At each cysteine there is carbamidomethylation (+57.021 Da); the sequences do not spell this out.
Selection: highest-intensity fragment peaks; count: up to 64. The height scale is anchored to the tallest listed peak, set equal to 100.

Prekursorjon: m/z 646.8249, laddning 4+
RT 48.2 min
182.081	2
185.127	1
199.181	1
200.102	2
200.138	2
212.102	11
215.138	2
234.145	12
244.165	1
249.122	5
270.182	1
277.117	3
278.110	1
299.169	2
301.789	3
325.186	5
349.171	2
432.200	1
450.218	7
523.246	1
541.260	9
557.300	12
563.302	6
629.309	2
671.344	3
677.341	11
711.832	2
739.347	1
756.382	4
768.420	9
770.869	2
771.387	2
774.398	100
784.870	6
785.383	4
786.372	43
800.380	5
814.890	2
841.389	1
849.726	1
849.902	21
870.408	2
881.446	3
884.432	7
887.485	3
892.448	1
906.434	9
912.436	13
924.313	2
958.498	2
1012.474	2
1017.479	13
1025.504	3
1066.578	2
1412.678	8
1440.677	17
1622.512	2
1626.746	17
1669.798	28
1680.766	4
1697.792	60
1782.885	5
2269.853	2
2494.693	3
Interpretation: RVSVDNDPERANSWAIPNITDSK 99%
PTMs: none; Chemical formula: C109H174N34O39; Calculated mass: 2583.2677 Da; Error: +1.1 ppm; Bond coverage: 13 of 22; Protein's organism: Sordaria macrospora; Measured neutral mass: 2583.270 Da; Order not shown by the fragments: R1-D5, P8-E9, R10-S13, S22-K23
Annotated peaks: {"185.127": "int(AI)", "212.102": "int(PN)", "215.138": "int(IT)", "234.145": "y2", "325.186": "int(IPN)", "349.171": "y3", "450.218": "y4", "541.260": "int(PNITD)", "557.300": "b5", "563.302": "y5", "671.344": "b6", "677.341": "y6", "711.832": "b13-H2O++", "756.382": "y7-H2O", "774.398": "y7", "786.372": "b7", "887.485": "y8", "1012.474": "b9", "1412.678": "a13", "1440.677": "b13", "1626.746": "b14", "1669.798": "a15", "1680.766": "b15-NH3", "1697.792": "b15"}

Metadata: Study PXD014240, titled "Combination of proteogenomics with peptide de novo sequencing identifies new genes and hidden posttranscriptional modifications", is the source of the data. Material from Sordaria macrospora was analysed. Conditions of this sample: strain: R19027 (wild type); genotype: wild type; genome: PRJNA391581; material: mycelium; time: 7 days; medium: BMM liquid medium; method: trypsin digestion, pH 8. Digestion: trypsin.